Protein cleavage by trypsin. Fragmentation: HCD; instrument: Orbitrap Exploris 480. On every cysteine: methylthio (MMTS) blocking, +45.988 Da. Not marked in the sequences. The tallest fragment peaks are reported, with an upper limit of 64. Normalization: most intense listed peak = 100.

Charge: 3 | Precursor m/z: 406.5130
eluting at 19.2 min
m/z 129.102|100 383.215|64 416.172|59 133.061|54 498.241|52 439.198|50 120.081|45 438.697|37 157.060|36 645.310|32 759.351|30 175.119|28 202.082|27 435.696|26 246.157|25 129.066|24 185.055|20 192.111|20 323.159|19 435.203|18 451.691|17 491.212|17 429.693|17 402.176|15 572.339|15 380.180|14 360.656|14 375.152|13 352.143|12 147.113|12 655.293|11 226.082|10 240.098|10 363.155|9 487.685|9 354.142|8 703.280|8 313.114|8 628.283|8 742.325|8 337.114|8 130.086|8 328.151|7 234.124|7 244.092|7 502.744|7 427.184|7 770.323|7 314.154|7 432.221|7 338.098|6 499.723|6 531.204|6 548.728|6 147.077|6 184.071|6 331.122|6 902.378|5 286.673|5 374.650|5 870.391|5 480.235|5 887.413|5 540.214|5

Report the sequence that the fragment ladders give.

Neutral mass 1216.517 Da (precursor m/z 406.5130, 3+).

y ladder, starting at 19.018 for water plus a proton, read from the C-terminus:
y1 175.119: +156.101 = R
y2 246.157: +71.038 = A
y3 383.215: +137.058 = H
y4 498.241: +115.026 = D
y5 645.310: +147.069 = F
y6 759.351: +114.041 = N
y7 887.413: +128.062 = Q
From the last y ion to the whole peptide (MH+): 330.11 = an unassigned stretch

The b ladder begins at 1.007 (a proton) and is read from the N-terminus:
b2 202.082: +201.075 = perhaps N + S (order unknown)
b3 331.122: +129.040 = E

Sequence with mass gaps: [201.075]EQNFDHAR.

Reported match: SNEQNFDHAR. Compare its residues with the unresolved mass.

The gap of 201.075 is SN, calculated 201.075.
Total: 1216.522 Da calculated, 1216.517 Da from the precursor.

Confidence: 0.99
Ions assigned:
120.08 → immonium F
175.12 → y1
184.07 → b2-H2O
185.06 → b2-NH3
192.11 → y3++
202.08 → b2
226.08 → internal-NE-H2O
244.09 → internal-NE
246.16 → y2
313.11 → b3-H2O
314.15 → y5-H2O++
323.16 → y5++
331.12 → b3
380.18 → y6++
383.22 → y3
435.20 → y7-H2O++
435.70 → y7-NH3++
480.24 → y4-H2O
498.24 → y4
499.72 → y8-H2O++
628.28 → y5-NH3
645.31 → y5
742.33 → y6-NH3
759.35 → y6
870.39 → y7-NH3
887.41 → y7